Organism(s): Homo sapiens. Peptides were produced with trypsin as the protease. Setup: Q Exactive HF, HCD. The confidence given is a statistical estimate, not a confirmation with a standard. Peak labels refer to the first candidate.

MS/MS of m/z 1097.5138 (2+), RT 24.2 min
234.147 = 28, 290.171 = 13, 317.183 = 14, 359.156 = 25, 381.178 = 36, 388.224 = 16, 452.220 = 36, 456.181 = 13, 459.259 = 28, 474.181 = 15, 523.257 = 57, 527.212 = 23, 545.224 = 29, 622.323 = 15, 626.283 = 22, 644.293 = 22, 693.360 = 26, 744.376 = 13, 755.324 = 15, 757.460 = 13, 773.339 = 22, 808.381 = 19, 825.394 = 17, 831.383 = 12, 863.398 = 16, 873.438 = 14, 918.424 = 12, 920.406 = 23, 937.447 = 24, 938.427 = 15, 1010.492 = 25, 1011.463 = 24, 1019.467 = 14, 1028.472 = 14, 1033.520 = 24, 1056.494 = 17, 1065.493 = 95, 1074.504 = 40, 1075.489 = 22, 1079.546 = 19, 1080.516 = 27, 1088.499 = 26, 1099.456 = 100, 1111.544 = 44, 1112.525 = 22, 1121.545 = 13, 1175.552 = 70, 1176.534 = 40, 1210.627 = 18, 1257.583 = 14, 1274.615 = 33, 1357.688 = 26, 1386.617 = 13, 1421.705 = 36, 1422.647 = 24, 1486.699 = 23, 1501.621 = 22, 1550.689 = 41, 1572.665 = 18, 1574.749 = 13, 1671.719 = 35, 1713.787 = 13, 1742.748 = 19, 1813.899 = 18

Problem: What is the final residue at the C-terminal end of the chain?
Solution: The residue is lysine (K).

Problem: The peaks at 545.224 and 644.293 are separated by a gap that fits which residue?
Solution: A gap of 99.069 fits valine (V), residue mass 99.068.

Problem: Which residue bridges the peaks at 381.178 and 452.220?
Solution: A difference of 71.042 is observed; it matches alanine (A), residue mass 71.037.

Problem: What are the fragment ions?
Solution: 234.147 y2 +SK | 381.178 y3 +M(+15.99) | 452.220 y4 +A | 523.257 y5 +A | 622.323 y6 +V | 693.360 y7 +A | 808.381 y8 +D | 937.447 y9 +E | 1074.504 y10 +H | 1175.552 y11 +T | 1274.615 y12 +V | 1550.689 y14 +EF | 825.394 y15++ +V | 918.424 y17++ +AD | 1011.463 y19++ +GE | 359.156 b4 | 545.224 b6 +AD | 644.293 b7 +V | 773.339 b8 +E | 920.406 b9 +F | 1019.467 b10 +V | 1257.583 b12 +TH | 1386.617 b13 +E | 1501.621 b14 +D | 1572.665 b15 +A | 1671.719 b16 +V | 317.183 y3-CH4SO | 459.259 y5-CH4SO | 873.438 y9-CH4SO | 1010.492 y10-CH4SO | 1056.494 y10-H2O | 1111.544 y11-CH4SO | 527.212 b6-H2O | 626.283 b7-H2O | 755.324 b8-H2O | 1088.499 precursor-H2O++

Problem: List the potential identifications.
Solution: ATGEADVEFVTHEDAVAAM(+15.99)SK
Certainty: confident, 99%

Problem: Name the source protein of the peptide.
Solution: Heterogeneous nuclear ribonucleoprotein H3 (HNRNPH3, P31942), residues 233 to 253.

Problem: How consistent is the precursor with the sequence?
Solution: Theoretical m/z 1097.5021; mass error +10.7 ppm.

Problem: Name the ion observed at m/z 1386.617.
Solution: Assignment for m/z 1386.617: b13, i.e. the first 13 residues (ATGEADVEFVTHE), charge 1+.

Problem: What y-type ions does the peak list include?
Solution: y2, y3, y4, y5, y6, y7, y8, y9, y10, y11, y12, y14, y15, y17 and y19.